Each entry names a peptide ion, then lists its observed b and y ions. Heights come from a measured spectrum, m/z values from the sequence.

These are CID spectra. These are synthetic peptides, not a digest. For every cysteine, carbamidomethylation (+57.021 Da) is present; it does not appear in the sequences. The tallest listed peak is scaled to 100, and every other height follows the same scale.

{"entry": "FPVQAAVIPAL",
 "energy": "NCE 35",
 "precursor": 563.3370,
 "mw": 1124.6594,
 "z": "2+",
 "mz": [994.572, 923.535, 881.545, 826.482, 713.398, 654.419, 614.330, 583.381, 543.293, 512.344, 472.255, 413.276, 344.197, 300.192, 245.128, 203.139],
 "abundance": [7, 1, 1, 100, 13, 1, 2, 1, 1, 1, 2, 11, 1, 75, 1, 1],
 "assignment": ["b_10", "b_9", "y_9", "b_8", "b_7", "y_7", "b_6", "y_6", "b_5", "y_5", "b_4", "y_4", "b_3", "y_3", "b_2", "y_2"]}

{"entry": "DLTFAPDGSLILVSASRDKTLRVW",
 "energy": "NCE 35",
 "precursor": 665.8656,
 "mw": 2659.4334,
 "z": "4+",
 "mz": [1530.875, 1231.691, 1228.679, 1216.668, 1166.145, 1160.653, 1130.573, 1092.610, 1073.621, 1057.092, 1044.552, 1017.489, 1008.565, 951.052, 922.541, 917.520, 879.025, 872.467, 822.483, 819.455, 817.373, 802.493, 786.432, 765.941, 760.351, 734.399, 709.399, 705.064, 696.704, 674.398, 672.713, 659.865, 645.324, 634.370, 616.349, 615.363, 586.353, 580.830, 573.351, 548.658, 548.271, 537.314, 510.963, 477.234, 473.269, 460.267, 459.264, 440.246, 411.235, 401.750, 387.556, 337.703, 330.166, 306.512, 304.166, 287.179, 268.169, 229.118, 205.097],
 "abundance": [1, 1, 1, 1, 1, 1, 1, 13, 1, 23, 1, 2, 2, 3, 4, 3, 3, 3, 16, 8, 5, 9, 3, 42, 3, 4, 43, 100, 1, 7, 4, 3, 9, 14, 17, 7, 8, 7, 9, 20, 20, 7, 4, 5, 3, 7, 17, 2, 1, 6, 1, 2, 18, 1, 1, 1, 1, 13, 5],
 "assignment": ["y_13", "y_10", "b_23++", "y_22++", "y_21++", "y_9", "b_11", "y_20++", "y_8", "y_19++", "b_20++", "b_10", "y_18++", "y_17++", "y_16++", "y_7", "y_15++", "b_17++", "y_14++", "b_23+++", "b_8", "y_6", "b_22+++", "y_13++", "b_7", "b_21+++", "y_12++", "y_19+++", "b_20+++", "y_5", "y_18+++", "y_11++", "b_6", "y_17+++", "y_10++", "y_16+++", "y_15+++", "y_9++", "y_4", "y_14+++", "b_5", "y_8++", "y_13+++", "b_4", "y_12+++", "y_3", "y_7++", "y_11+++", "y_10+++", "y_6++", "y_9+++", "y_5++", "b_3", "y_7+++", "y_2", "y_4++", "y_6+++", "b_2", "y_1"]}

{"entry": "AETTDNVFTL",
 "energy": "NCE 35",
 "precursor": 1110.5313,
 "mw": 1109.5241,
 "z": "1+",
 "mz": [1039.494, 979.437, 910.452, 878.389, 809.404, 731.321, 708.356, 632.252, 593.329, 518.209, 479.286, 403.182, 380.218],
 "abundance": [2, 100, 9, 30, 4, 38, 4, 4, 2, 1, 1, 1, 1],
 "assignment": ["y_9", "b_9", "y_8", "b_8", "y_7", "b_7", "y_6", "b_6", "y_5", "b_5", "y_4", "b_4", "y_3"]}

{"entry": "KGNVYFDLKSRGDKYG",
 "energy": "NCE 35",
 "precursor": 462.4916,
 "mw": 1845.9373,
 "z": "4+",
 "mz": [1023.558, 937.478, 910.474, 886.460, 859.928, 824.394, 804.928, 782.379, 774.396, 740.881, 724.862, 709.367, 695.347, 654.857, 643.330, 591.309, 576.806, 573.621, 569.796, 562.298, 554.614, 539.246, 536.955, 533.290, 516.600, 512.283, 494.256, 483.577, 482.225, 469.243, 455.914, 455.741, 436.907, 429.223, 412.701, 399.235, 391.693, 384.873, 380.200, 367.198, 355.862, 355.187, 348.177, 341.858, 304.163, 300.167, 281.653, 270.127, 239.103, 200.121, 186.124, 184.102],
 "abundance": [1, 1, 1, 1, 1, 14, 1, 1, 3, 1, 14, 1, 1, 1, 45, 1, 2, 49, 31, 9, 4, 1, 2, 1, 2, 15, 1, 4, 1, 1, 13, 13, 3, 12, 1, 9, 14, 1, 4, 2, 1, 1, 1, 100, 1, 1, 1, 1, 2, 1, 1, 1],
 "assignment": ["y_9", "b_8", "y_8", "b_15++", "y_15++", "b_7", "b_14++", "y_7", "y_13++", "b_13++", "y_12++", "b_6", "y_6", "b_11++", "y_11++", "b_15+++", "b_10++", "y_15+++", "y_10++", "b_5", "y_14+++", "y_5", "b_14+++", "b_9++", "y_13+++", "y_9++", "b_13+++", "y_12+++", "y_4", "b_8++", "b_12+++", "y_8++", "b_11+++", "y_11+++", "b_7++", "b_4", "y_7++", "b_10+++", "y_10+++", "y_3", "b_9+++", "b_6++", "y_6++", "y_9+++", "y_8+++", "b_3", "b_5++", "y_5++", "y_2", "b_4++", "b_2", "y_3++"]}

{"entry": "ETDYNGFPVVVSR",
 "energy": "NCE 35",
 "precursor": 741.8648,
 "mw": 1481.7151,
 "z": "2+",
 "mz": [1353.680, 1308.611, 1252.632, 1221.579, 1137.605, 1122.510, 1023.442, 974.542, 924.373, 860.499, 827.321, 803.477, 680.252, 677.344, 656.409, 626.820, 623.231, 569.306, 559.356, 509.188, 460.288, 402.242, 361.219, 346.124, 262.151, 231.098],
 "abundance": [1, 1, 2, 3, 3, 4, 2, 15, 1, 25, 10, 14, 2, 1, 100, 1, 4, 1, 2, 4, 18, 1, 19, 3, 11, 1],
 "assignment": ["y_12", "b_12", "y_11", "b_11", "y_10", "b_10", "b_9", "y_9", "b_8", "y_8", "b_7", "y_7", "b_6", "y_12++", "y_6", "y_11++", "b_5", "y_10++", "y_5", "b_4", "y_4", "y_7++", "y_3", "b_3", "y_2", "b_2"]}

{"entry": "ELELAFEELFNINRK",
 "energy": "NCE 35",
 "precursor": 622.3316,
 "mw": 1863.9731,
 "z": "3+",
 "mz": [1622.854, 1335.647, 1162.621, 1074.535, 1033.579, 961.451, 904.536, 868.473, 859.941, 832.409, 811.930, 791.452, 747.409, 703.366, 690.867, 655.349, 644.384, 581.814, 556.298, 530.341, 517.293, 485.261, 452.772, 417.257, 396.230, 372.177, 322.696, 303.214, 265.674, 243.134, 209.132],
 "abundance": [1, 1, 1, 1, 1, 1, 1, 1, 1, 1, 19, 1, 31, 1, 100, 76, 1, 11, 1, 1, 3, 1, 1, 1, 2, 1, 1, 1, 1, 3, 1],
 "assignment": ["y_13", "b_11", "y_9", "b_9", "y_8", "b_8", "y_7", "y_14++", "b_14++", "b_7", "y_13++", "y_6", "y_12++", "b_6", "y_11++", "y_10++", "y_5", "y_9++", "b_5", "y_4", "y_8++", "b_4", "y_7++", "y_3", "y_6++", "b_3", "y_5++", "y_2", "y_4++", "b_2", "y_3++"]}

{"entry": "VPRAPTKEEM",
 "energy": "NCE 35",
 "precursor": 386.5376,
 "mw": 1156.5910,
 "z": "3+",
 "mz": [805.376, 750.462, 734.339, 637.286, 622.367, 536.238, 529.769, 521.319, 504.777, 481.242, 440.256, 424.267, 408.144, 403.192, 375.735, 367.673, 311.687, 279.101, 261.163, 212.637, 197.128, 177.118, 150.058],
 "abundance": [1, 1, 1, 1, 1, 1, 100, 15, 8, 4, 1, 1, 1, 1, 1, 1, 1, 1, 1, 1, 1, 1, 2],
 "assignment": ["y_7", "b_7", "y_6", "y_5", "b_6", "y_4", "y_9++", "b_5", "b_9++", "y_8++", "b_8++", "b_4", "y_3", "y_7++", "b_7++", "y_6++", "b_6++", "y_2", "b_5++", "b_4++", "b_2", "b_3++", "y_1"]}

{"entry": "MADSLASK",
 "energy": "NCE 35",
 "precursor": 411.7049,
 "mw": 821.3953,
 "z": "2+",
 "mz": [691.362, 676.297, 620.325, 589.265, 518.228, 505.298, 418.266, 346.185, 318.112, 305.182, 253.153, 234.145, 203.085, 147.113],
 "abundance": [73, 2, 100, 2, 4, 10, 2, 1, 6, 9, 1, 4, 26, 2],
 "assignment": ["y_7", "b_7", "y_6", "b_6", "b_5", "y_5", "y_4", "y_7++", "b_3", "y_3", "y_5++", "y_2", "b_2", "y_1"]}

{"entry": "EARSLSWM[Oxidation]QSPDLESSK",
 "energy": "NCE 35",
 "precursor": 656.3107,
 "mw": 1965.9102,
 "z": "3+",
 "mz": [1323.589, 1192.542, 1137.509, 1105.510, 990.474, 977.451, 919.441, 910.910, 883.923, 867.394, 862.415, 830.416, 805.872, 775.383, 762.356, 759.356, 705.814, 702.814, 678.330, 662.298, 596.774, 569.258, 563.304, 557.304, 553.258, 495.741, 489.229, 450.219, 444.220, 431.711, 415.711, 388.195, 357.188, 321.177, 282.155, 279.156, 234.145, 201.087],
 "abundance": [1, 4, 3, 3, 32, 10, 1, 2, 3, 2, 37, 18, 4, 100, 1, 3, 9, 2, 4, 2, 68, 22, 5, 9, 15, 5, 22, 5, 2, 7, 2, 18, 2, 6, 1, 1, 1, 1],
 "assignment": ["y_11", "b_10", "y_10", "b_9", "y_9", "b_8", "y_16++", "b_16++", "y_15++", "b_15++", "y_8", "b_7", "y_14++", "y_7", "y_13++", "b_13++", "y_12++", "b_12++", "y_6", "y_11++", "b_10++", "y_10++", "y_5", "b_5", "b_9++", "y_9++", "b_8++", "y_4", "b_4", "y_8++", "b_7++", "y_7++", "b_3", "y_3", "y_5++", "b_5++", "y_2", "b_2"]}

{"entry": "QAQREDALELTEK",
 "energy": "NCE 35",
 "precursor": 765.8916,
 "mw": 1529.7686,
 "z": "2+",
 "mz": [1402.717, 1384.670, 1331.680, 1255.628, 1203.622, 1154.580, 1047.520, 1041.496, 918.478, 912.453, 803.451, 799.369, 732.414, 728.332, 701.862, 692.839, 666.344, 628.318, 619.330, 613.305, 602.314, 524.264, 521.252, 490.287, 484.263, 456.730, 402.229, 400.188, 377.203, 366.711, 328.162, 276.155],
 "abundance": [6, 54, 1, 47, 4, 58, 23, 100, 16, 53, 79, 22, 20, 98, 13, 21, 8, 14, 54, 18, 11, 5, 26, 58, 10, 19, 2, 4, 38, 3, 5, 18],
 "assignment": ["y_12", "b_12", "y_11", "b_11", "y_10", "b_10", "y_9", "b_9", "y_8", "b_8", "y_7", "b_7", "y_6", "b_6", "y_12++", "b_12++", "y_11++", "b_11++", "y_5", "b_5", "y_10++", "y_9++", "b_9++", "y_4", "b_4", "b_8++", "y_7++", "b_7++", "y_3", "y_6++", "b_3", "y_2"]}

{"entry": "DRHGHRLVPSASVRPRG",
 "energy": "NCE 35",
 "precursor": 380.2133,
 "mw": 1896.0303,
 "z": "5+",
 "mz": [971.528, 872.460, 829.464, 813.458, 759.376, 742.432, 706.879, 671.395, 657.345, 613.829, 603.275, 584.363, 578.310, 555.973, 542.641, 534.794, 523.622, 513.296, 496.955, 486.268, 485.294, 477.948, 466.216, 463.762, 438.566, 436.734, 415.236, 409.555, 409.194, 385.876, 380.228, 380.191, 371.720, 342.533, 336.201, 329.193, 324.514, 309.510, 302.141, 291.491, 277.159, 272.135, 253.797, 248.149, 243.151, 233.611, 205.101, 195.459, 165.100, 162.436, 156.077, 137.070, 136.571, 116.574],
 "abundance": [1, 1, 1, 1, 1, 1, 1, 1, 1, 1, 1, 1, 2, 1, 1, 1, 1, 1, 22, 50, 1, 16, 4, 100, 1, 16, 43, 4, 4, 1, 1, 1, 16, 1, 6, 4, 38, 46, 1, 17, 4, 2, 6, 1, 1, 2, 6, 1, 1, 1, 1, 1, 1, 1],
 "assignment": ["b_8", "b_7", "y_8", "y_15++", "b_6", "y_7", "b_13++", "y_6", "b_12++", "b_11++", "b_5", "y_5", "b_10++", "b_15+++", "y_15+++", "b_9++", "b_14+++", "y_10++", "y_14+++", "b_8++", "y_4", "y_13+++", "b_4", "y_9++", "b_12+++", "b_7++", "y_8++", "b_11+++", "b_3", "b_10+++", "y_11+++", "b_6++", "y_7++", "y_10+++", "y_6++", "y_3", "b_8+++", "y_9+++", "b_5++", "b_7+++", "y_8+++", "b_2", "b_6+++", "y_7+++", "y_4++", "b_4++", "b_3++", "y_5+++", "y_3++", "y_4+++", "b_4+++", "b_3+++", "b_2++", "y_2++"]}